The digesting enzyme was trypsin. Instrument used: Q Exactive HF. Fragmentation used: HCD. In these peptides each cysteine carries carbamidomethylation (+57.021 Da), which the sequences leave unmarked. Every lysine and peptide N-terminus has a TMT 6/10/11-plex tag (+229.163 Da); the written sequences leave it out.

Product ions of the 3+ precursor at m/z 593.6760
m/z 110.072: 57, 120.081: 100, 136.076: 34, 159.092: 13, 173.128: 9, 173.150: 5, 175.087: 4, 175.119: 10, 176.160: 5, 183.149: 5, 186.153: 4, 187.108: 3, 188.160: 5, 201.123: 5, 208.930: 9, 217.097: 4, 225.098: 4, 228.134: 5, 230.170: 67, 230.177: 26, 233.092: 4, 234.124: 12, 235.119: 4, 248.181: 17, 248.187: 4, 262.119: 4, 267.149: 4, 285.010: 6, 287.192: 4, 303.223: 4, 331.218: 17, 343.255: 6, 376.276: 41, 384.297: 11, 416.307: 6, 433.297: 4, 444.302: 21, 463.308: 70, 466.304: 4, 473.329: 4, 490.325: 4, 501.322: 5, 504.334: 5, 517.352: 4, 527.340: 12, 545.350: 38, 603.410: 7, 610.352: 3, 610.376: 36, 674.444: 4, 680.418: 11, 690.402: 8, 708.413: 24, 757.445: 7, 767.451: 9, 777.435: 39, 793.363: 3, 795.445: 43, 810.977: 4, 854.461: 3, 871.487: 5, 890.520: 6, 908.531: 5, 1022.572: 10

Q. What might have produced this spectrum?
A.
1) TITYSINFFSK (0.99)

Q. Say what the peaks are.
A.
mz,ion
120.081,immonium F
136.076,immonium Y
173.128,internal SI-CO
201.123,internal SI
228.134,internal IN
230.170,tag ion
234.124,internal NF-CO
262.119,internal NF
303.223,a1
331.218,b1
376.276,y1
416.307,a2
444.302,b2
463.308,y2
517.352,a3
527.340,b3-H2O
545.350,b3
610.376,y3
680.418,a4
690.402,b4-H2O
708.413,b4
757.445,y4
767.451,a5
777.435,b5-H2O
795.445,b5
854.461,y5-NH3
871.487,y5
890.520,b6-H2O
908.531,b6
1022.572,b7

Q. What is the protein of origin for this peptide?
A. 4'-phosphopantetheine phosphatase (PANK4, Q9NVE7), residues 335 to 345.

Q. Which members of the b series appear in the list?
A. b1, b2, b3, b4, b5, b6 and b7.